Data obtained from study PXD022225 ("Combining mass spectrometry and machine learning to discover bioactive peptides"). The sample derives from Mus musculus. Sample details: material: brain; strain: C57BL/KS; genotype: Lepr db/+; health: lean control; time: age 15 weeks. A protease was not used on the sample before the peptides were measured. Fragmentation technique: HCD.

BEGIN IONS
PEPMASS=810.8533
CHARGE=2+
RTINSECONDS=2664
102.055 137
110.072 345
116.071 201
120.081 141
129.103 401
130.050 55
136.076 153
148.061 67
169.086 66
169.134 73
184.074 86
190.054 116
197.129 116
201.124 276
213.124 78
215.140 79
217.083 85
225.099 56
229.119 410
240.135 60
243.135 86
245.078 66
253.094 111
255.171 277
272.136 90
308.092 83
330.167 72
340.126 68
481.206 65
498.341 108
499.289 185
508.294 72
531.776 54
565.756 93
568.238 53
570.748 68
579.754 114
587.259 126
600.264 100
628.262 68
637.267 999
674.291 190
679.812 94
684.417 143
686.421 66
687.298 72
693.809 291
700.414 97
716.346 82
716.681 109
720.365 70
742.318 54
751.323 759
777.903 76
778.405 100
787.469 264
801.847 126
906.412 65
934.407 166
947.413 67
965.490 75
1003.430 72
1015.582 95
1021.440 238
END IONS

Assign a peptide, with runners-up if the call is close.
RDWESPYSHDLDT
Est. probability: 99%

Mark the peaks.
m/z 600.264: y5
m/z 687.298: y6
m/z 947.413: y8
m/z 272.136: b2
m/z 587.259: b4
m/z 674.291: b5
m/z 934.407: b7
m/z 1021.440: b8
m/z 579.754: b9++
m/z 637.267: b10++
m/z 693.809: b11++
m/z 751.323: b12++
m/z 102.055: y1-H2O
m/z 217.083: y2-H2O
m/z 330.167: y3-H2O
m/z 1003.430: b8-H2O
m/z 570.748: b9-H2O++
m/z 628.262: b10-H2O++
m/z 742.318: b12-H2O++
m/z 906.412: a7
m/z 801.847: precursor-H2O++
m/z 201.124: internal-DL-CO
m/z 225.099: internal-SH
m/z 229.119: internal-DL
m/z 253.094: internal-HD
m/z 340.126: internal-SHD
m/z 481.206: internal-HDLD
m/z 110.072: Imm-H
m/z 136.076: Imm-Y

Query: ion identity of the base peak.
That's b10++ at m/z 637.267, in other words the first 10 residues (RDWESPYSHD), charge 2+.

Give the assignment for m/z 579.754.
For m/z 579.754, the assignment is b9++: the first 9 residues (RDWESPYSH), charge 2+.

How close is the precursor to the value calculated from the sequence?
The calculated value is m/z 810.8499, and the resulting error is +4.2 ppm.